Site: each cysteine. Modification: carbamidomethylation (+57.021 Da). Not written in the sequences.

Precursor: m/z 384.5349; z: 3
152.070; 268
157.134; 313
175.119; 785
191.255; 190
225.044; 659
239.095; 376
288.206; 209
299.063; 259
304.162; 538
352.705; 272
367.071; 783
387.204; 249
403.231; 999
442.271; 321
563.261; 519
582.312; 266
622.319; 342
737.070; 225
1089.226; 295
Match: KIAEFCVER
Confidence: confident
Competing matches: -
PTMs: only the fixed ones; Theoretical neutral mass: 1150.5805 Da; Precursor mass error: +2.1 ppm; Bond coverage: 5 of 8; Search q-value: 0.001; Precursor neutral mass: 1150.583 Da
Interpreted peaks: 175.12 is y1 | 304.16 is y2 | 403.23 is y3 | 442.27 is b4 | 563.26 is y4

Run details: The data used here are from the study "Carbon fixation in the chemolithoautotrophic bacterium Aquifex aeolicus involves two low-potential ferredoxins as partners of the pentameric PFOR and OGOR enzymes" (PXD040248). Biological source: Aquifex aeolicus. Recorded for this sample: strain: VF5; material: cells; medium: SME mineral medium with H2/CO2 and thiosulfate; time: late exponential phase; extract: soluble fraction. Enzyme: trypsin. Fragment spectra were generated by HCD and measured on Q Exactive.